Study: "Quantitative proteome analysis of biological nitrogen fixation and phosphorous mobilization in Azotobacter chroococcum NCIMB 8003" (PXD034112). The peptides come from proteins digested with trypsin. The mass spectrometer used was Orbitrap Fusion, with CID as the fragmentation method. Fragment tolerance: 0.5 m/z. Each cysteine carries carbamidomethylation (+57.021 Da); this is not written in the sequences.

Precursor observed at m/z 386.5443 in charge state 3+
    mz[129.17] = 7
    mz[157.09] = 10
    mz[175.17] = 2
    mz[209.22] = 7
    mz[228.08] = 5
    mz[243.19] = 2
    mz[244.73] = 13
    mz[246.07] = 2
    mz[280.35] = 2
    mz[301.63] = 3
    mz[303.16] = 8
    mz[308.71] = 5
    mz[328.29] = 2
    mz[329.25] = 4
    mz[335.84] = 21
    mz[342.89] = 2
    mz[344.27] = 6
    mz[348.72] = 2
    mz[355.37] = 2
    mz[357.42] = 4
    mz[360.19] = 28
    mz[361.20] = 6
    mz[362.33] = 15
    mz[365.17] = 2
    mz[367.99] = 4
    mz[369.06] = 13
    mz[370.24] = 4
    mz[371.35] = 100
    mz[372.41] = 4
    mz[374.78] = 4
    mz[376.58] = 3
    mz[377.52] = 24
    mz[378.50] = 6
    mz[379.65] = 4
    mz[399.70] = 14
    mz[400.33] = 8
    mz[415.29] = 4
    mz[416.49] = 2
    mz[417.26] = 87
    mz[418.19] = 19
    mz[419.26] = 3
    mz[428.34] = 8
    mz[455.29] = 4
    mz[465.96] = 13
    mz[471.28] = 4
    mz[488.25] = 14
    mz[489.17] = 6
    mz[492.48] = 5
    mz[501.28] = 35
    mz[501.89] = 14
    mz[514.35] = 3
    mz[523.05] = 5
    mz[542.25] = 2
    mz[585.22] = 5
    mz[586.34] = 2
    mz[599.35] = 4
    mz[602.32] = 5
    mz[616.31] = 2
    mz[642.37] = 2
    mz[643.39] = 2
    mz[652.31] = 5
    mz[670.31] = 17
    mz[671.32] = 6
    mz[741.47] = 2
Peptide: GVATAAAGAAGGGAR
Confidence: near certain, 99%
Other contenders: none in contention
Formula: C46H80N18O17
Theoretical neutral mass: 1156.5949 Da
Explained intensity: 74%
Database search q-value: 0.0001
Precursor neutral mass: 1156.611 Da
Residues whose order the peaks leave open: G1-V2
Peak assignments:
    mz[129.17] = 7 a_2
    mz[157.09] = 10 b_2
    mz[175.17] = 2 y_1
    mz[209.22] = 7 unassigned
    mz[228.08] = 5 b_3
    mz[243.19] = 2 unassigned
    mz[244.73] = 13 y_6²⁺
    mz[246.07] = 2 y_2
    mz[280.35] = 2 unassigned
    mz[301.63] = 3 unassigned
    mz[303.16] = 8 y_3
    mz[308.71] = 5 y_8²⁺
    mz[328.29] = 2 unassigned
    mz[329.25] = 4 b_4
    mz[335.84] = 21 b_9²⁺
    mz[342.89] = 2 unassigned
    mz[344.27] = 6 y_9²⁺
    mz[348.72] = 2 unassigned
    mz[355.37] = 2 unassigned
    mz[357.42] = 4 unassigned
    mz[360.19] = 28 y_4
    mz[361.20] = 6 y_4 13C
    mz[362.33] = 15 b_10-H2O²⁺
    mz[365.17] = 2 unassigned
    mz[367.99] = 4 unassigned
    mz[369.06] = 13 unassigned
    mz[370.24] = 4 unassigned
    mz[371.35] = 100 b_10²⁺
    mz[372.41] = 4 unassigned
    mz[374.78] = 4 unassigned
    mz[376.58] = 3 unassigned
    mz[377.52] = 24 unassigned
    mz[378.50] = 6 unassigned
    mz[379.65] = 4 unassigned
    mz[399.70] = 14 b_11²⁺
    mz[400.33] = 8 unassigned
    mz[415.29] = 4 y_11²⁺
    mz[416.49] = 2 unassigned
    mz[417.26] = 87 y_5
    mz[418.19] = 19 y_5 13C
    mz[419.26] = 3 unassigned
    mz[428.34] = 8 unassigned
    mz[455.29] = 4 unassigned
    mz[465.96] = 13 y_12²⁺
    mz[471.28] = 4 b_6
    mz[488.25] = 14 y_6
    mz[489.17] = 6 y_6 13C
    mz[492.48] = 5 unassigned
    mz[501.28] = 35 y_13²⁺
    mz[501.89] = 14 unassigned
    mz[514.35] = 3 unassigned
    mz[523.05] = 5 unassigned
    mz[542.25] = 2 b_7
    mz[585.22] = 5 unassigned
    mz[586.34] = 2 unassigned
    mz[599.35] = 4 b_8
    mz[602.32] = 5 unassigned
    mz[616.31] = 2 y_8
    mz[642.37] = 2 unassigned
    mz[643.39] = 2 unassigned
    mz[652.31] = 5 b_9-H2O
    mz[670.31] = 17 b_9
    mz[671.32] = 6 b_9 13C
    mz[741.47] = 2 b_10